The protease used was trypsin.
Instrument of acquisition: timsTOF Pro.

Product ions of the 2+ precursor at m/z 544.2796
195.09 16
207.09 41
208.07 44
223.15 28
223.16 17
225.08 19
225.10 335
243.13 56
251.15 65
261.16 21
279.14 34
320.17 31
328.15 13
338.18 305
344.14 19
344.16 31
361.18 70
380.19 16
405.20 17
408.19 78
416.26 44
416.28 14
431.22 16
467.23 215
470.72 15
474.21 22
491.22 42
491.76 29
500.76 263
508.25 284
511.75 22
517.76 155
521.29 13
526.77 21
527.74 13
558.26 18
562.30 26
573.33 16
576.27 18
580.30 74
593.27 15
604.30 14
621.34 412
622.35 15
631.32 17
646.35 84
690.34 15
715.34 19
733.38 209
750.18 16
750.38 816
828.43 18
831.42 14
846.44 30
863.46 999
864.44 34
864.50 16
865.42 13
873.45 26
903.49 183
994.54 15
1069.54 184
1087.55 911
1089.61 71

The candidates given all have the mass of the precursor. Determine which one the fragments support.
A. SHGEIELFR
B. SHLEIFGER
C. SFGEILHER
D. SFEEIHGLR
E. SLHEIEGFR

Option B, SHLEIFGER.

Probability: 99%
Ion assignments: 361.18 [y3]; 508.25 [y4]; 621.34 [y5]; 750.38 [y6]; 863.46 [y7]; 500.76 [y8++]; 225.10 [b2]; 338.18 [b3]; 467.23 [b4]; 580.30 [b5]; 344.16 [y3-NH3]; 491.22 [y4-NH3]; 846.44 [y7-NH3]; 491.76 [y8-H2O++]; 207.09 [b2-H2O]; 320.17 [b3-H2O]; 562.30 [b5-H2O]; 1087.55 [precursor]; 261.16 [internal IF]; 380.19 [internal HLE]